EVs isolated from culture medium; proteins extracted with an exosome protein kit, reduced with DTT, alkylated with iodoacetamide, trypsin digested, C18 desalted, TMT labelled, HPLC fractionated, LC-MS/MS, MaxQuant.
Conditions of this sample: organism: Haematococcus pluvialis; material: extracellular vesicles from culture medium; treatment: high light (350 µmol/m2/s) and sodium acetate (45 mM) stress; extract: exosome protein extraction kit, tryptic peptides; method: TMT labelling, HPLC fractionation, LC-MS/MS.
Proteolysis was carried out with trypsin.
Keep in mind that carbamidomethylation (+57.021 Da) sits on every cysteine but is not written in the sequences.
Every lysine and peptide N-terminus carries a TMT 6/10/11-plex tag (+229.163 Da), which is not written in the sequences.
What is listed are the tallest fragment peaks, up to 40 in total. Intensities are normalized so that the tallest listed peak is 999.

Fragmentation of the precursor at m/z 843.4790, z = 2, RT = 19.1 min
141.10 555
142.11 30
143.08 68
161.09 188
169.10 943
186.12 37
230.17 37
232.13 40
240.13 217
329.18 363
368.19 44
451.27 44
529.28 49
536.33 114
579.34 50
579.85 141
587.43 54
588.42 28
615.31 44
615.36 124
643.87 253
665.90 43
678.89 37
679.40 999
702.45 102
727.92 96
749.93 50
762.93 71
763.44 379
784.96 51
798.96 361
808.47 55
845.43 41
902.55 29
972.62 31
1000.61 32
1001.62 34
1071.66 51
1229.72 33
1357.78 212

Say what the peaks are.
679.40 is b10^2+; 169.10 is internal AP; 141.10 is internal AP-CO; 763.44 is b12^2+; 329.18 is y4; 798.96 is b13^2+; 643.87 is b9^2+; 240.13 is internal APA; 1357.78 is b10; 161.09 is y2; 579.85 is b7^2+; 615.36 is b8^2+; 702.45 is b2; 727.92 is b11^2+; 143.08 is y2-H2O; 587.43 is b1; 1071.66 is b6; 615.31 is y8; 232.13 is y3; 1001.62 is b5 isotope; 1229.72 is b8; 1000.61 is b5; 972.62 is a5

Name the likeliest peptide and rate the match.
1) KDQAVASAGAPAAA, 99%

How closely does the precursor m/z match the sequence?
The expected m/z is 843.4830, making the error -4.7 ppm.

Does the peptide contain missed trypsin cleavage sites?
Count: 1. Location: after K1.